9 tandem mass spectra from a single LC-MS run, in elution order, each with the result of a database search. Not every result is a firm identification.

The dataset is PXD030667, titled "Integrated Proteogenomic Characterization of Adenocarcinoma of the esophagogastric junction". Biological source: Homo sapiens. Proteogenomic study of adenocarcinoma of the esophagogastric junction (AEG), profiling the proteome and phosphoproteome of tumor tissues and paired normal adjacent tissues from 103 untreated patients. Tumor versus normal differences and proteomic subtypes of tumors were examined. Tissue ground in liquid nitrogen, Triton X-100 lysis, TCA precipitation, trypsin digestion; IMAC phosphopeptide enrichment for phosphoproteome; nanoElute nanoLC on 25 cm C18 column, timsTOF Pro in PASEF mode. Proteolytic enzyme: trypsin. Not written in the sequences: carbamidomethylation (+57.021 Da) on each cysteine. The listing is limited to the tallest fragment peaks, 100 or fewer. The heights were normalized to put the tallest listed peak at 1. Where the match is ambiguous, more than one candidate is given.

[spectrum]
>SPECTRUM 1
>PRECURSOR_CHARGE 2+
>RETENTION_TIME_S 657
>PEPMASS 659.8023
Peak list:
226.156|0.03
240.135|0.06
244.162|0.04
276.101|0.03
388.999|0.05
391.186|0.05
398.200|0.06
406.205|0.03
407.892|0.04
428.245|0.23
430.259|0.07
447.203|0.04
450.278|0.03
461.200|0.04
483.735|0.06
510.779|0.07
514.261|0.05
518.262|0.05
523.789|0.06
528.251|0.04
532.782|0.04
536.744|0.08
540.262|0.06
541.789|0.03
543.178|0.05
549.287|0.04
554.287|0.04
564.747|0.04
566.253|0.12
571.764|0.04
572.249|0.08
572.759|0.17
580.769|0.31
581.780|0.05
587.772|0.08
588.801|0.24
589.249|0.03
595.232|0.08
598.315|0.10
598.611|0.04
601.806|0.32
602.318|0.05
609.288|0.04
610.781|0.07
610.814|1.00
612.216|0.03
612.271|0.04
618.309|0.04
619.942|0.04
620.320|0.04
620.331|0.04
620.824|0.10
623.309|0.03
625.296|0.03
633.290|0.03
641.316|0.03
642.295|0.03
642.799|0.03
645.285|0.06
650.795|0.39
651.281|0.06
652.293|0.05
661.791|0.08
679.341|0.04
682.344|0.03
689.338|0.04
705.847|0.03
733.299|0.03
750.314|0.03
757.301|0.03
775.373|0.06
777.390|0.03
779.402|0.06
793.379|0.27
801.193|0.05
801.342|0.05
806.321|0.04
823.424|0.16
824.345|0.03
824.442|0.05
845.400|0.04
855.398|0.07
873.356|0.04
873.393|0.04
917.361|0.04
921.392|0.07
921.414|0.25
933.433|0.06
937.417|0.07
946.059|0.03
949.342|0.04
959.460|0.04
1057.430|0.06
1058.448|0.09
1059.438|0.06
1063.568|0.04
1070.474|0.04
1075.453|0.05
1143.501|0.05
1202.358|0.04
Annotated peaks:
m/z 226.156: b2
m/z 398.200: b4
m/z 461.200: y7²⁺
m/z 598.315: b6
m/z 610.814: precursor-H3PO4²⁺
m/z 623.309: y5-H3PO4
m/z 650.795: precursor-H2O²⁺
m/z 651.281: precursor-NH3²⁺
m/z 823.424: y7-H3PO4
m/z 921.414: y7
m/z 1075.453: y9-H2O
Rank 1: KPDGTVLLS[Phospho]T[Phospho]K
Probability correct: 55%
Could also be: KPDGT[Phospho]VLLST[Phospho]K 15%; KPDGT[Phospho]VLLS[Phospho]TK 10%; anything else 20%
Same sequence; the site is what is uncertain.
Observed mass: 1317.590 Da

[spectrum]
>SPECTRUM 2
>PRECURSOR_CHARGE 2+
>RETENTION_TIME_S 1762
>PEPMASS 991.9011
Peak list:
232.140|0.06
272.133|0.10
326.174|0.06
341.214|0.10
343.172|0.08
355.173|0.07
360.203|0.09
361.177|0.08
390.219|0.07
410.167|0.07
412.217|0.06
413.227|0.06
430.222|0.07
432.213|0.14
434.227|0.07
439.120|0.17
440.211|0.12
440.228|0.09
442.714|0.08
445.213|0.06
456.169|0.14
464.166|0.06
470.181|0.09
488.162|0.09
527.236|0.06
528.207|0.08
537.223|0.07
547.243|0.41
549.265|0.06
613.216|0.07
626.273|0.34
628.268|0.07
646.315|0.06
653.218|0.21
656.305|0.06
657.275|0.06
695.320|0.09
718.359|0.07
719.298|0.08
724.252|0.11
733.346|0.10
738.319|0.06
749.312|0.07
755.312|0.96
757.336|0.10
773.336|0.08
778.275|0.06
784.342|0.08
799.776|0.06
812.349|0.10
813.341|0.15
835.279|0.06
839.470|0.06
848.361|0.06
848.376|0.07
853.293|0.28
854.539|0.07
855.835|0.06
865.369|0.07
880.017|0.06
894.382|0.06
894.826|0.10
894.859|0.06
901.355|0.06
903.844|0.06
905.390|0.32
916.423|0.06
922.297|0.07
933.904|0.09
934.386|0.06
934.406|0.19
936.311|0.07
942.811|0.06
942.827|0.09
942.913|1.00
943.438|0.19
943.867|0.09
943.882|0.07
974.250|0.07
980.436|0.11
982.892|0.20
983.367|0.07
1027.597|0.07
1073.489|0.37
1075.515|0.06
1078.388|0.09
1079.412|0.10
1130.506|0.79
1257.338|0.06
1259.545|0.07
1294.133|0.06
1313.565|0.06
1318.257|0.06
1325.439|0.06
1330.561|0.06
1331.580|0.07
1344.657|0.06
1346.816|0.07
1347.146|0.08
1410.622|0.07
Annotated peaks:
m/z 232.140: y2
m/z 343.172: y3-H2O
m/z 361.177: y3
m/z 432.213: y4
m/z 439.120: b4
m/z 440.211: b5-H3PO4
m/z 547.243: y5
m/z 626.273: b7-H3PO4
m/z 646.315: y6
m/z 653.218: b6
m/z 657.275: y14-NH3²⁺
m/z 724.252: b7
m/z 733.346: y7
m/z 755.312: b8-H3PO4
m/z 812.349: b9-H3PO4
m/z 835.279: b8-H2O
m/z 848.376: y8
m/z 853.293: b8
m/z 905.390: y9
m/z 942.913: precursor-H3PO4²⁺
m/z 980.436: b11-H3PO4
m/z 982.892: precursor-H2O²⁺
m/z 1073.489: y11
m/z 1078.388: b11
m/z 1130.506: y12
m/z 1259.545: y13
m/z 1313.565: y14-NH3
m/z 1330.561: y14
Rank 1: VGDS[Phospho]VDAEGPAGDSVDAEGR
Probability correct: 99%
Could also be: none
Mods: phosphorylation on S4; Chemical formula: C75H120N23O38P; Explained intensity: 54%; Bond coverage: 13 of 19; Observed mass: 1981.788 Da

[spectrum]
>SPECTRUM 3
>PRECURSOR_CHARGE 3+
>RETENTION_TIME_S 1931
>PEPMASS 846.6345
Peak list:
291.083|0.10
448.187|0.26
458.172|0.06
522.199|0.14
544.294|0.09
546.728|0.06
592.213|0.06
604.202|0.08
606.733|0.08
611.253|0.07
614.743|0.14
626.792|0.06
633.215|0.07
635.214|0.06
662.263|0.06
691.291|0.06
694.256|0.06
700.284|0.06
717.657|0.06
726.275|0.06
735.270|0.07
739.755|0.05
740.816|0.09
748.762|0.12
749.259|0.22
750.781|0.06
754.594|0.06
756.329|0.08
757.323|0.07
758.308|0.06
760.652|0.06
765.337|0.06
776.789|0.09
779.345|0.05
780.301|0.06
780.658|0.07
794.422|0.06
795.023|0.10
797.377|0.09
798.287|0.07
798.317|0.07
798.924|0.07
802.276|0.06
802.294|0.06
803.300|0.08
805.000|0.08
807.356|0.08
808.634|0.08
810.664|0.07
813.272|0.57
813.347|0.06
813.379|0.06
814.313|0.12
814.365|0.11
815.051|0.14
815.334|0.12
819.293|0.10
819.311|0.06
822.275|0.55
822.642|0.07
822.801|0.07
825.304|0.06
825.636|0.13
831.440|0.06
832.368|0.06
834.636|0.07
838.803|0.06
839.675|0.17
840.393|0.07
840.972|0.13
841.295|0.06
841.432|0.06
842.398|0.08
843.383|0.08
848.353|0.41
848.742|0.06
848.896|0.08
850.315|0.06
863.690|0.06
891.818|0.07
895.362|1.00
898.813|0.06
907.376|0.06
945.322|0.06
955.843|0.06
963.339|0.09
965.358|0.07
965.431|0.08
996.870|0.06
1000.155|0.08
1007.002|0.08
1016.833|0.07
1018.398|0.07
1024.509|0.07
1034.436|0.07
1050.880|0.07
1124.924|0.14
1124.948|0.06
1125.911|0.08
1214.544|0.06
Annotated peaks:
m/z 448.187: y8²⁺
m/z 614.743: y10²⁺
m/z 635.214: b5-H2O
m/z 739.755: b12-H2O²⁺
m/z 748.762: b12²⁺
m/z 780.301: y7-H2O
m/z 797.377: y8-H3PO4
m/z 798.317: y7
m/z 813.272: b13-H2O²⁺
m/z 822.275: b13²⁺
m/z 825.304: precursor-CH4SO³⁺
m/z 825.636: precursor-CH4SO³⁺ iso1
m/z 840.972: precursor-NH3³⁺
m/z 895.362: y8
m/z 963.339: b16²⁺
m/z 1124.924: y19²⁺
Rank 1: ECSEFGHSDTCWM[Oxidation]PGQSS[Phospho]PSR
Probability correct: 65%
Could also be: ECSEFGHSDTCWM[Oxidation]PGQS[Phospho]SPSR 20%; ECSEFGHSDTCWM[Oxidation]PGQSSPS[Phospho]R 5%
Same sequence; the site is what is uncertain.
Observed mass: 2536.882 Da

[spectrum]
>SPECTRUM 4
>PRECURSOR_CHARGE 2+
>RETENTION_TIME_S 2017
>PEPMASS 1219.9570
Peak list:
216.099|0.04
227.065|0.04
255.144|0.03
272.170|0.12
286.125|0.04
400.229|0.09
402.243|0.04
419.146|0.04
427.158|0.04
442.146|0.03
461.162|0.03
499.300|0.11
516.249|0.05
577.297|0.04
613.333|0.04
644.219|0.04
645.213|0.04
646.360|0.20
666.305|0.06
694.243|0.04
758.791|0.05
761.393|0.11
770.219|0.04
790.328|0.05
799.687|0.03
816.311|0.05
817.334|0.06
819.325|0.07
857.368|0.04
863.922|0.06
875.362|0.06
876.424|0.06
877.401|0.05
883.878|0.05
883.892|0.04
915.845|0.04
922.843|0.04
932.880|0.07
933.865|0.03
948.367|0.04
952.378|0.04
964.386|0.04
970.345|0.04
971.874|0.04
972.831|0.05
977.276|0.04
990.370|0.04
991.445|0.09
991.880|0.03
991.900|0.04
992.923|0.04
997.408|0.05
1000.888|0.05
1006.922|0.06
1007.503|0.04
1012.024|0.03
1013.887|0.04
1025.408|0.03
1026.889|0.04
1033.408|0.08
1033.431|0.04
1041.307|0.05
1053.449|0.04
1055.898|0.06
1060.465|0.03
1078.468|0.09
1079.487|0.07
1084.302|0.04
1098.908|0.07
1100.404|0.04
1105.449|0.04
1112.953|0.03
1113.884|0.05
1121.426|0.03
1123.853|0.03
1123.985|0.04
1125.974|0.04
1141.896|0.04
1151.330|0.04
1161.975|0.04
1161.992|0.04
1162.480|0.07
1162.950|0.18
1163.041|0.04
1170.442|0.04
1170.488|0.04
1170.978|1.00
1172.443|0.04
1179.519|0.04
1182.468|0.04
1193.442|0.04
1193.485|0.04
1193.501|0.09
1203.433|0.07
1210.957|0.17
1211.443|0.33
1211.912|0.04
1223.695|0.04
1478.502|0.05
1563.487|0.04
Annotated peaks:
m/z 216.099: a2
m/z 227.065: b2-NH3
m/z 255.144: y2-NH3
m/z 272.170: y2
m/z 400.229: y3
m/z 499.300: y4
m/z 646.360: y5
m/z 761.393: y6
m/z 817.334: b7
m/z 876.424: y7
m/z 883.878: y15-H3PO4²⁺
m/z 932.880: y15²⁺
m/z 964.386: b8
m/z 990.370: y16²⁺
m/z 991.445: y8
m/z 1033.431: b9-H3PO4
m/z 1060.465: y9-H2O
m/z 1078.468: y9
m/z 1162.950: y19²⁺
m/z 1170.978: precursor-H3PO4²⁺
m/z 1193.501: y10
m/z 1210.957: precursor-H2O²⁺
m/z 1211.443: precursor-NH3²⁺
m/z 1563.487: b13
Rank 1: NESEDNKFS[Phospho]DDSDDDFVQPR
Probability correct: 99%
Could also be: none
Mods: phosphorylation on S9; Chemical formula: C96H140N27O46P; Explained intensity: 49%; Bond coverage: 14 of 19; Observed mass: 2437.899 Da

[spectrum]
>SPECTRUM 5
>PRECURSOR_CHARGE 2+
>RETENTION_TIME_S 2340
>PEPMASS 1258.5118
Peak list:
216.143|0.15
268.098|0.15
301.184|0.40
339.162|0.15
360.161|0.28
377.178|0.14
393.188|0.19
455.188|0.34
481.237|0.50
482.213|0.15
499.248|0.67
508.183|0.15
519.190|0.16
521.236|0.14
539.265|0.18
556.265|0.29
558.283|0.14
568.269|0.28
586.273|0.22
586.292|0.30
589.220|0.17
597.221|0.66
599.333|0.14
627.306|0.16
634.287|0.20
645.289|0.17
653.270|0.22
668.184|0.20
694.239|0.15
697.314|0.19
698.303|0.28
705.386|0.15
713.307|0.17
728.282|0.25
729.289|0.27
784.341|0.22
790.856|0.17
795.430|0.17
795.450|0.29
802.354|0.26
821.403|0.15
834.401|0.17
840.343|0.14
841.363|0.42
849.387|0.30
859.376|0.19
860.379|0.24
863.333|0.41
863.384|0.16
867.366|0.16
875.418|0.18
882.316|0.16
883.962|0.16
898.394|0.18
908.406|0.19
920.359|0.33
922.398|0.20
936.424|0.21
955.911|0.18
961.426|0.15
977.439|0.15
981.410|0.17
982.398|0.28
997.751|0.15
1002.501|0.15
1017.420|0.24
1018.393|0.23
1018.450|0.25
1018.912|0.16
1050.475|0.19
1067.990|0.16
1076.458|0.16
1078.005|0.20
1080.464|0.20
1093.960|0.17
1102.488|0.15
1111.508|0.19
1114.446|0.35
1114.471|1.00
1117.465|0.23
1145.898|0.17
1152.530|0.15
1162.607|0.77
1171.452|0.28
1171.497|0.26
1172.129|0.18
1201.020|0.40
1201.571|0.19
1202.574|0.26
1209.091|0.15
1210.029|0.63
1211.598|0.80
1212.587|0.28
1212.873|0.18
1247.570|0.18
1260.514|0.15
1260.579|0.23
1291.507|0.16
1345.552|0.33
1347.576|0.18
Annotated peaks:
m/z 360.161: int. MEV
m/z 393.188: int. PGHT
m/z 499.248: b5-H3PO4
m/z 586.292: b6-H3PO4
m/z 597.221: b5
m/z 653.270: int. PGHTME
m/z 802.354: b8-H3PO4
m/z 859.376: b9-H3PO4
m/z 863.333: y7
m/z 882.316: b8-H2O
m/z 920.359: y8
m/z 1017.420: y9
m/z 1076.458: b21²⁺
m/z 1114.471: y10
m/z 1117.465: b22-NH3²⁺
m/z 1171.497: b11
m/z 1247.570: b13-H3PO4
m/z 1345.552: b13
Rank 1: T[Phospho]LSQSSESGTLSSGPPGHTMEVSC
Probability correct: 50%
Could also be: TLS[Phospho]QSSESGTLSSGPPGHTMEVSC 15%; TLSQS[Phospho]SESGTLSSGPPGHTMEVSC 15%; anything else 20%
Same sequence; the site is what is uncertain.
Observed mass: 2515.009 Da

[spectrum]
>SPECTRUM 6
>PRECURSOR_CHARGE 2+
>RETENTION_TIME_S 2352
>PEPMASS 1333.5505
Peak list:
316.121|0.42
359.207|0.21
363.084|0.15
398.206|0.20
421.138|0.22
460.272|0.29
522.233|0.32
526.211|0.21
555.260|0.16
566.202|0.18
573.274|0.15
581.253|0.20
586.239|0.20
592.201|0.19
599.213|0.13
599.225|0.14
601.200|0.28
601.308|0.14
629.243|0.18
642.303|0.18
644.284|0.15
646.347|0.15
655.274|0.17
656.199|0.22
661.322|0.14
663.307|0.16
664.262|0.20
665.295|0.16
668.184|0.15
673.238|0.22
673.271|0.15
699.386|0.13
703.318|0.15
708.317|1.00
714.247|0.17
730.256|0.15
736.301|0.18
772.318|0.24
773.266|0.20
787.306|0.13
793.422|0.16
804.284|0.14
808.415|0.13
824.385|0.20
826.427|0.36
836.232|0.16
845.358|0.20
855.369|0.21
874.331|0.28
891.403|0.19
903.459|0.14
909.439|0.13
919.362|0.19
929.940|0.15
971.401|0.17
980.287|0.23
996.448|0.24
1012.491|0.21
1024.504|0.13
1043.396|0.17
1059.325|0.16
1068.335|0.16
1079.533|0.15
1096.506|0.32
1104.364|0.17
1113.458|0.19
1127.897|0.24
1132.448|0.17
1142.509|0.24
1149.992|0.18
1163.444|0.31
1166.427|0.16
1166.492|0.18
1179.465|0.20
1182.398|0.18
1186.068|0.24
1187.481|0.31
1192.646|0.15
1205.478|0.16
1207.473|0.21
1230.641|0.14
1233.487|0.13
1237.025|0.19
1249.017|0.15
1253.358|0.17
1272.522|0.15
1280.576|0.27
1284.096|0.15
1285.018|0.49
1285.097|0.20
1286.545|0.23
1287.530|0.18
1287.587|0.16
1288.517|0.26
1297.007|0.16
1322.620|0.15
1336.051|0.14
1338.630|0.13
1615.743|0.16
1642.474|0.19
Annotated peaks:
m/z 522.233: y5
m/z 708.317: y6
m/z 787.306: y14-NH3²⁺
m/z 874.331: y16-NH3²⁺
m/z 891.403: y8-NH3
m/z 971.401: b10-H2O
m/z 1096.506: y10
m/z 1132.448: y21-NH3²⁺
m/z 1166.492: y11-NH3
m/z 1187.481: b12-H2O
m/z 1205.478: b12
m/z 1280.576: y12
m/z 1288.517: b13-H3PO4
Rank 1: ASNLEGESNSSET[Phospho]PSTSTVWGGTCK
Probability correct: 25%
Could also be: ASNLEGESNSS[Phospho]ETPSTSTVWGGTCK 10%; ASNLEGESNS[Phospho]SETPSTSTVWGGTCK 10%; ASNLEGESNSSETPS[Phospho]TSTVWGGTCK 5%; anything else 50%
Same sequence; the site is what is uncertain.
Observed mass: 2665.086 Da

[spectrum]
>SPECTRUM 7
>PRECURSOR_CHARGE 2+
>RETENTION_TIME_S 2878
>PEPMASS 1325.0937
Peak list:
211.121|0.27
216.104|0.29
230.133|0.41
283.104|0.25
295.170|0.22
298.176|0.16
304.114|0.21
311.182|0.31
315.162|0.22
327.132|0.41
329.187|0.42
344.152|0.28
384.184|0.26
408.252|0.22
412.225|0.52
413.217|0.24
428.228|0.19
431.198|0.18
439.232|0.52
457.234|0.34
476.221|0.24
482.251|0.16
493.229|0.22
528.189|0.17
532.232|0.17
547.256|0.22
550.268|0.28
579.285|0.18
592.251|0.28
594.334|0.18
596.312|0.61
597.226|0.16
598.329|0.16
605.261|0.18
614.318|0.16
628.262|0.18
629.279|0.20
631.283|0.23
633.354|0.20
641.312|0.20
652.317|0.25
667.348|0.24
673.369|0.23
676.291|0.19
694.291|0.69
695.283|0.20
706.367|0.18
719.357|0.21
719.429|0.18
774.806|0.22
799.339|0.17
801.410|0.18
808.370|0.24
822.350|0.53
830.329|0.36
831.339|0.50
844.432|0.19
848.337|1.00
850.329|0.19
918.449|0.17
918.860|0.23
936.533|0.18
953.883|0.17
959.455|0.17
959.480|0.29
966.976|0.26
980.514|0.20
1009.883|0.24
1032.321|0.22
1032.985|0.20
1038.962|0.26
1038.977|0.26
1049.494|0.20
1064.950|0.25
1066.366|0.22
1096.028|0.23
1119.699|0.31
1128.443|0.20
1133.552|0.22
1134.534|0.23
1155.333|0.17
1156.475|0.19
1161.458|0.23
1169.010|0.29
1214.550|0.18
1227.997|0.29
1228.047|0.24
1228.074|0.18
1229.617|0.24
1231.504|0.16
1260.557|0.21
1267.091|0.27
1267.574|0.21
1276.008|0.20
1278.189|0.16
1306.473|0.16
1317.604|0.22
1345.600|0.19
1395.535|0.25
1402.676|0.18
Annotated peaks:
m/z 298.176: int. SLP
m/z 327.132: b3-NH3
m/z 329.187: y3
m/z 344.152: b3
m/z 412.225: y4-H3PO4
m/z 439.232: b4-H2O
m/z 457.234: b4
m/z 596.312: y6-H3PO4
m/z 597.226: y5
m/z 641.312: b6
m/z 667.348: y7-H3PO4
m/z 676.291: y6-H2O
m/z 694.291: y6
m/z 822.350: y8
m/z 1133.552: y11
m/z 1231.504: y12-NH3
m/z 1345.600: y13
Rank 1: QQSLPSLCSTSDPDTPLGAPST[Phospho]PGR
Probability correct: 85%
Could also be: QQSLPSLCSTSDPDTPLGAPS[Phospho]TPGR 5%
Same sequence; the site is what is uncertain.
Mods: phosphorylation on T22; Chemical formula: C106H174N31O44PS; Explained intensity: 23%; Bond coverage: 9 of 24; Observed mass: 2648.173 Da

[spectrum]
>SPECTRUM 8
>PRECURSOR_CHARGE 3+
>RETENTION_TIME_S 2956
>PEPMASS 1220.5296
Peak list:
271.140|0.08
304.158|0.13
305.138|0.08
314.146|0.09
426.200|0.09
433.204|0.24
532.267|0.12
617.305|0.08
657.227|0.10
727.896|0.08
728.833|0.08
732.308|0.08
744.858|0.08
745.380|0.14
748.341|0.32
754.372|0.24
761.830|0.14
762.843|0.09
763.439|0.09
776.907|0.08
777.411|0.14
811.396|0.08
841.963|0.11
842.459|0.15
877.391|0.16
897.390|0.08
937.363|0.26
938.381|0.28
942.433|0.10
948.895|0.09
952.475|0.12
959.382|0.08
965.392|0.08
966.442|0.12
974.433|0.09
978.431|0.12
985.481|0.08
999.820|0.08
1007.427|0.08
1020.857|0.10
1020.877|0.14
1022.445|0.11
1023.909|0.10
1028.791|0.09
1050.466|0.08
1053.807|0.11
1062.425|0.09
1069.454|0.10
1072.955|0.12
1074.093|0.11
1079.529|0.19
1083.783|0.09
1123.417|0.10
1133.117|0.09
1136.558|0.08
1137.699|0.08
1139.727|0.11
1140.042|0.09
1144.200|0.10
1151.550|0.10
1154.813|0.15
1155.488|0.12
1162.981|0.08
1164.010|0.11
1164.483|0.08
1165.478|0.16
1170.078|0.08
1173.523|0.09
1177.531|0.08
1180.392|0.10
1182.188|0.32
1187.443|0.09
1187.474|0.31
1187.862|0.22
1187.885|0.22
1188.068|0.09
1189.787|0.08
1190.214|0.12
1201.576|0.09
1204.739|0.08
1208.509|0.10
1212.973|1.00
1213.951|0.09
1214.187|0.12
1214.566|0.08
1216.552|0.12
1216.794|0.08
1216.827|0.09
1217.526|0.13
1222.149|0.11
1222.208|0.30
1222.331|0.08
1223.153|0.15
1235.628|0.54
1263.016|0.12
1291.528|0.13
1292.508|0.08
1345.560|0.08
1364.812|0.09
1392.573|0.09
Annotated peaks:
m/z 304.158: y2
m/z 433.204: y3
m/z 532.267: y4
m/z 744.858: b16-H2O²⁺
m/z 748.341: y6
m/z 754.372: b8
m/z 761.830: y13²⁺
m/z 877.391: y7
m/z 937.363: y16²⁺
m/z 942.433: b19²⁺
m/z 978.431: y8
m/z 1020.877: y17²⁺
m/z 1069.454: b21²⁺
m/z 1079.529: b11
m/z 1136.558: b12
m/z 1164.010: y21-H3PO4²⁺
m/z 1187.862: precursor-H3PO4³⁺
m/z 1212.973: y21²⁺
m/z 1235.628: b13
Rank 1: EAKPGAAEPEVGVPSSLS[Phospho]PSS[Phospho]PSSSWTETDVEER
Probability correct: 25%
Could also be: EAKPGAAEPEVGVPSS[Phospho]LS[Phospho]PSSPSSSWTETDVEER 25%; EAKPGAAEPEVGVPS[Phospho]SLS[Phospho]PSSPSSSWTETDVEER 10%; EAKPGAAEPEVGVPSSLS[Phospho]PS[Phospho]SPSSSWTETDVEER 10%; anything else 30%
Same sequence; the site is what is uncertain.
Observed mass: 3658.567 Da

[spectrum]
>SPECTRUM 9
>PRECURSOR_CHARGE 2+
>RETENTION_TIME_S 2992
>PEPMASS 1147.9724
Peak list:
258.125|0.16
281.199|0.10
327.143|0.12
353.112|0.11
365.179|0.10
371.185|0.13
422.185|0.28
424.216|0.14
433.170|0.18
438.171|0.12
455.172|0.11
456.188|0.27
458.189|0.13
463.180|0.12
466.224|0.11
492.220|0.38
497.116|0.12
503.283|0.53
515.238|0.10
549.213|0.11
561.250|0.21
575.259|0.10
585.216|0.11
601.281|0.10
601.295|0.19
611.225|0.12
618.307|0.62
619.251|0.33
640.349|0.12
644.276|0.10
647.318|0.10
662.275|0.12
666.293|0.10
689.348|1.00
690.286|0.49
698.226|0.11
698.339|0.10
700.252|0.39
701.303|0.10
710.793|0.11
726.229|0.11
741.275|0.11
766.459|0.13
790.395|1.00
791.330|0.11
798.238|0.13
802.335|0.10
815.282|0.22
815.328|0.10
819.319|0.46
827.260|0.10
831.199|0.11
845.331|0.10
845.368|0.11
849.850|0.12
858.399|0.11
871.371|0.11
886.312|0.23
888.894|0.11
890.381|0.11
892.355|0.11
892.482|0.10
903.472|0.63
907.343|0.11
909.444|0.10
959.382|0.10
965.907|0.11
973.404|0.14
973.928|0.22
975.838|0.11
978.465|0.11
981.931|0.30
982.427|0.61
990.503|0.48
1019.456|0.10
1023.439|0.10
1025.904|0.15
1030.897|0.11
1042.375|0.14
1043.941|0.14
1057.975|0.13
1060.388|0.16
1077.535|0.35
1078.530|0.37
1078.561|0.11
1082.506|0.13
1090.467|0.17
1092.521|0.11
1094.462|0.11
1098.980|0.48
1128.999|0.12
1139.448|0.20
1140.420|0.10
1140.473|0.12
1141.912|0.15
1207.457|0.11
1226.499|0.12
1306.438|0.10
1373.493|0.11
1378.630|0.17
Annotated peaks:
m/z 492.220: b4
m/z 503.283: y4
m/z 561.250: b5-H3PO4
m/z 601.281: y5-NH3
m/z 618.307: y5
m/z 689.348: y6
m/z 690.286: b6-H3PO4
m/z 790.395: y7
m/z 819.319: b7-H3PO4
m/z 888.894: y17-H3PO4²⁺
m/z 903.472: y8
m/z 981.931: y18-H3PO4²⁺
m/z 982.427: y18-H3PO4²⁺ iso1
m/z 990.503: y9
m/z 1077.535: y10
m/z 1078.530: y10 iso1
m/z 1098.980: precursor-H3PO4²⁺
m/z 1139.448: precursor-NH3²⁺
m/z 1207.457: b11-H3PO4
m/z 1378.630: y13
Rank 1: YAWAS[Phospho]EEDDASSLTADNLEK
Probability correct: 99%
Could also be: none
Mods: phosphorylation on S5; Chemical formula: C94H140N23O42P; Explained intensity: 45%; Bond coverage: 9 of 19; Observed mass: 2293.930 Da